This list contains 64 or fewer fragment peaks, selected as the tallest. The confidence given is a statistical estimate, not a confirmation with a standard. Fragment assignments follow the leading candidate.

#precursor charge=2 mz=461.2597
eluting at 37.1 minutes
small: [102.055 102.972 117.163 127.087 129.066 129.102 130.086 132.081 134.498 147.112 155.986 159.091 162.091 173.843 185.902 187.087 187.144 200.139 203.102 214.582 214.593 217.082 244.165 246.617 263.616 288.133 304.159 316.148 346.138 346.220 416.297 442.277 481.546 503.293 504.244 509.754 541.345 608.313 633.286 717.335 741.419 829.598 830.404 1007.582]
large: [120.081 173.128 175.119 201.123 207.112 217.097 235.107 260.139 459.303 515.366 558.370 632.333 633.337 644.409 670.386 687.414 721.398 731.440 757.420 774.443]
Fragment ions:
- y1 +R, 175.119
- y2 +K(+43.01), 346.220
- y3 +L, 459.303
- y4 +V, 558.370
- y5 +E, 687.414
- y6 +S, 774.443
- b2 +FS, 235.107
- y3-NH3, 442.277
- y4-NH3, 541.345
- y5-NH3, 670.386
- y6-NH3, 757.420
- b2-H2O, 217.097
- b3-H2O, 346.138
- a2, 207.112
- int. SE, 217.082
- int. SEV, 316.148
- E immonium, 102.055
- F immonium, 120.081
Ranking:
1) FSEVLK(+43.01)R	very likely, 90%
Mods: carbamylation on K6; Calculated monoisotopic mass: 920.5080 Da; Explained intensity: 49%; Taxon: Mus musculus

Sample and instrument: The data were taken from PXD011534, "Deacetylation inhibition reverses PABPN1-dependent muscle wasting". Organism of origin: Mus musculus. Peptides were generated by digestion with trypsin. The mass spectrometer used for acquisition was Q Exactive.